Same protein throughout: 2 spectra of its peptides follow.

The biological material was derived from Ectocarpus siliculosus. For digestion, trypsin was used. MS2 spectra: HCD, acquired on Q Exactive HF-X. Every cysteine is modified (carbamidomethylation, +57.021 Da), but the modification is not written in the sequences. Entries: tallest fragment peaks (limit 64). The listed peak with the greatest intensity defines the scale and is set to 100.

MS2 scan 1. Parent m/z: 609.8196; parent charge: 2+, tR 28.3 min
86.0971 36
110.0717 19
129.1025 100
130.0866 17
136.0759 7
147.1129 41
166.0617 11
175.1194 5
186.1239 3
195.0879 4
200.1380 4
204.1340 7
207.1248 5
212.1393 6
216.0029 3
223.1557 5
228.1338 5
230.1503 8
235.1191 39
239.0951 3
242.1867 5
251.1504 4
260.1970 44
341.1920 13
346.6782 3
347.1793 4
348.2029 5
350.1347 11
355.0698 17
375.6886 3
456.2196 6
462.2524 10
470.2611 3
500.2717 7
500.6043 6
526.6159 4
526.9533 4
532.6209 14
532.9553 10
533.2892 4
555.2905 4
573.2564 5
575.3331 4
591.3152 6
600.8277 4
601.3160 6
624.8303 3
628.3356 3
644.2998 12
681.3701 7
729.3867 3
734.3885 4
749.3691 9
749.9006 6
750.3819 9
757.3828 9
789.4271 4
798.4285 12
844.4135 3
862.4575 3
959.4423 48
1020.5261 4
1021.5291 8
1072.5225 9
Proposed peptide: RAESEAISDLK (firm, 99%)
Annotation: 86.0971 (imm L/I), 129.1025 (y1-18), 130.0866 (y1-17), 147.1129 (y1), 242.1867 (y2-18), 260.1970 (y2), 462.2524 (y4), 573.2564 (b5), 575.3331 (y5), 644.2998 (b6), 729.3867 (a7), 757.3828 (b7), 844.4135 (b8), 862.4575 (y8), 959.4423 (b9), 1072.5225 (b10)
Further peaks fit a co-eluting peptide: TKPHINIGTIGHVDHGK [z=3] - 204.1340 (y2), 230.1503 (b2), 341.1920 (y3), 456.2196 (y4), 555.2905 (y5), 749.3691 (y7), 1020.5261 (y10)

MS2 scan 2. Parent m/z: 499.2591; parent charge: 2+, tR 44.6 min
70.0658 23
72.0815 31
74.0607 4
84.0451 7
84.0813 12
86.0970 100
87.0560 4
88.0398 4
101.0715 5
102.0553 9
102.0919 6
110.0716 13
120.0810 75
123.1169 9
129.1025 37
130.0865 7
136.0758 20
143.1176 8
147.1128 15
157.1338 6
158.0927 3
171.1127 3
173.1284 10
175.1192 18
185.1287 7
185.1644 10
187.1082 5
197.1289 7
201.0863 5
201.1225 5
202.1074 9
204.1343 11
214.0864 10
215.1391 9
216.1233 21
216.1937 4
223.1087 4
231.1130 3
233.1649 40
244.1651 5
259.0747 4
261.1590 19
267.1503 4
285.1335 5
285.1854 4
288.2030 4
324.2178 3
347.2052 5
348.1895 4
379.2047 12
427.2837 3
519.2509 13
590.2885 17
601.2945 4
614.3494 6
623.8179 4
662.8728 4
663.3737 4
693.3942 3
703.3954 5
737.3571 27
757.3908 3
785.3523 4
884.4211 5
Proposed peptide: LFFAGNGSGK (firm, 99%)
Annotation: 84.0813 (imm K-17), 86.0970 (imm L/I), 87.0560 (imm N), 120.0810 (imm F), 129.1025 (y1-18), 130.0865 (y1-17), 147.1128 (y1), 187.1082 (y2-17), 204.1343 (y2), 223.1087 (y5-17^2+), 233.1649 (a2), 261.1590 (b2), 348.1895 (y4), 519.2509 (y6), 590.2885 (y7), 737.3571 (y8), 884.4211 (y9)

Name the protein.
EF-hand domain-containing protein (Esi_0188_0058, D7FPD3).

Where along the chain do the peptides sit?
LFFAGNGSGK (101-110), RAESEAISDLK (169-179).

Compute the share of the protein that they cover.
The sequence coverage is 21 of 361 residues, equal to 6%.